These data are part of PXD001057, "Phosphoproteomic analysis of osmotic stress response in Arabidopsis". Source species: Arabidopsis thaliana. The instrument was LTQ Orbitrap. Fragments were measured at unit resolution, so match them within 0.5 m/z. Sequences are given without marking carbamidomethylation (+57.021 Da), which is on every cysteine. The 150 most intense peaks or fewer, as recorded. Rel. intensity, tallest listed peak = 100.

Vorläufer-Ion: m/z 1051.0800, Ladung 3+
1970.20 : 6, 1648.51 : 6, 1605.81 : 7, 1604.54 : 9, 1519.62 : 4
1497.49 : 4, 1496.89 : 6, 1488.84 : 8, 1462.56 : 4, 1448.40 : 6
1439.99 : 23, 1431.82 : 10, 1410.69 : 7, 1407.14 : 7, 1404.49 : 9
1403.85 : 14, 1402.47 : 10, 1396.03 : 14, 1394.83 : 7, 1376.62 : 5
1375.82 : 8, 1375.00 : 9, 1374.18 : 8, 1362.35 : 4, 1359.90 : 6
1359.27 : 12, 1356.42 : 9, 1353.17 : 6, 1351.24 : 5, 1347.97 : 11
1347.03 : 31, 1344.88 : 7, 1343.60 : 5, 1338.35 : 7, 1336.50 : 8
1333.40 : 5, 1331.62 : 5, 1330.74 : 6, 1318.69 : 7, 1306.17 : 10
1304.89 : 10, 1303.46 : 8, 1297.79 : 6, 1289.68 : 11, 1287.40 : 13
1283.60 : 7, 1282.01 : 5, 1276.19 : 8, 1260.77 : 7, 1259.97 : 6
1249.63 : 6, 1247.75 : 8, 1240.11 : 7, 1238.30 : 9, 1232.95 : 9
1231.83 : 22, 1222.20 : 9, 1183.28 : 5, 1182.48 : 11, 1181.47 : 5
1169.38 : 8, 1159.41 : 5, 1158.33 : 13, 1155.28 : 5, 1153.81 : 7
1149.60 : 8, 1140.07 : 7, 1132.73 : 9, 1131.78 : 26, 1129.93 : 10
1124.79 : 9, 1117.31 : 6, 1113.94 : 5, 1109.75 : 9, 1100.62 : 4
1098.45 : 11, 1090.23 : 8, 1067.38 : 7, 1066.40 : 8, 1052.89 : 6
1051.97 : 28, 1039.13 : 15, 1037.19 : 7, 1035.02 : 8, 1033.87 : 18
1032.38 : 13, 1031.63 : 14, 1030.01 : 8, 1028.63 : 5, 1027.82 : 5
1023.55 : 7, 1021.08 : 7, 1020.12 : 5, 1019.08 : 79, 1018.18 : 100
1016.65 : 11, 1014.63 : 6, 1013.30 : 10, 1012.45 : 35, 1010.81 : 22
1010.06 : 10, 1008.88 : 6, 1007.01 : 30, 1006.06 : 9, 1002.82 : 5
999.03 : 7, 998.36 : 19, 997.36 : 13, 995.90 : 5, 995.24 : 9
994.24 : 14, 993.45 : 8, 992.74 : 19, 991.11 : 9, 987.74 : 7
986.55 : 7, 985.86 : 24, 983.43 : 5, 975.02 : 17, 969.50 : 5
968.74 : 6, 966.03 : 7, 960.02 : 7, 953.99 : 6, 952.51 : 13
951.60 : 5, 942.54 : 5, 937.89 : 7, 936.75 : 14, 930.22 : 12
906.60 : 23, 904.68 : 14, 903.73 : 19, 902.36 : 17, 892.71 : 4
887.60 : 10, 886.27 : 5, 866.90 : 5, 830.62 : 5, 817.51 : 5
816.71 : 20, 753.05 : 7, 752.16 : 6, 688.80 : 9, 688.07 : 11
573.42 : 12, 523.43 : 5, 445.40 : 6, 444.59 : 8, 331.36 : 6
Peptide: SAANDTEM[+15.9949]DDDS[+79.9663]GN[+0.9840]EKAGDDLSQDEIGVR
Certainty: probable
Runners-up: SAANDTEM[+15.9949]DDDS[+79.9663]GNEKAGDDLSQ[+0.9840]DEIGVR [outside chance]
Modifications: oxidation on M8, phosphorylation on S12 and deamidation on N14 | Error: +2.8 ppm | Intensity explained: 22% | Measured neutral mass: 3150.218 Da | Residues the ladder does not order: S1-A2, N4-D5, T6-D9, S12-K16, A17-D19, S22-D24, V28-R29
Peak assignments (first sequence): [(331.36, "y3"), (444.59, "y4"), (573.42, "y5"), (903.73, "y8"), (1016.65, "y9"), (1131.78, "y10"), (1375.00, "y13"), (688.07, "y13 2+"), (1347.03, "y24 2+"), (975.02, "y26 3+"), (1497.49, "y27 2+"), (951.60, "b9"), (1181.47, "b11"), (1439.99, "b27 2+"), (1109.75, "y21-H3PO4 2+"), (1247.75, "y23-H3PO4 2+"), (1448.40, "y27-H3PO4 2+"), (1362.35, "b26-H3PO4 2+"), (816.71, "y7 or y15 2+"), (1018.18, "prec-H3PO4 3+"), (1132.73, "y10 isotope"), (1375.82, "y13 isotope")]